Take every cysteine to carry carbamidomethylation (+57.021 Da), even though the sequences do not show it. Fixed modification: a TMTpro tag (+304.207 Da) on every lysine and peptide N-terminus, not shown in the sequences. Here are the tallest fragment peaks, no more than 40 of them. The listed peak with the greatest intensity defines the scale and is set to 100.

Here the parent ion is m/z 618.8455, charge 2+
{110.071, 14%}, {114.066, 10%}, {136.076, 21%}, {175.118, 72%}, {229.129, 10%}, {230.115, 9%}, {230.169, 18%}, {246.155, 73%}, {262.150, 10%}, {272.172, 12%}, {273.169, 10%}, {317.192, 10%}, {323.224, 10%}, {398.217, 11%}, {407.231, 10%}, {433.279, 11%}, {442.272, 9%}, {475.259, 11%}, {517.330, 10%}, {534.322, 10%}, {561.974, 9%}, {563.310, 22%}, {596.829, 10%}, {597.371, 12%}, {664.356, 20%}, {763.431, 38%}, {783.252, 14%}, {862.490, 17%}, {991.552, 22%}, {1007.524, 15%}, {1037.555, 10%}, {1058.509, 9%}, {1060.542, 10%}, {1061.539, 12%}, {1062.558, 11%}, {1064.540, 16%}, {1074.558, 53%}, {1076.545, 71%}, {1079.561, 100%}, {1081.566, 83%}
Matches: {"GSNTVVEAR": "99%"}
PTMs: only the fixed ones | Chemical formula: C45[13C]7H90N14[15N]2O18 | Error: -2.4 ppm | Matched intensity: 29% | Bonds covered: 6 of 8 | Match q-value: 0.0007 | Source protein: Septin-4 (SEPTIN4, O43236) | Location: 348-356 | Taxon: Homo sapiens | Neutral mass: 1235.676 Da | Peptide ends: one end was not made by the enzyme
Peaks accounted for:
175.118 → y1
229.129 → y2-NH3
246.155 → y2
563.310 → b3
664.356 → b4
763.431 → b5
862.490 → b6
1062.558 → b8

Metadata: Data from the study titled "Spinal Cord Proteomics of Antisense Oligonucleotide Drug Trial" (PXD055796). In terms of species, the sample is from Homo sapiens. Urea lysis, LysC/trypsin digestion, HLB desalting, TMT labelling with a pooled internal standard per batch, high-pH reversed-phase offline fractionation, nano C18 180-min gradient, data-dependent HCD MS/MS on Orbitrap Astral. Recorded for this sample: run type: fraction series; material: spinal cord tissue; extract: high-pH reversed-phase peptide fraction; fraction: 49. Proteolysis was carried out with trypsin. Acquisition: HCD on Orbitrap Astral.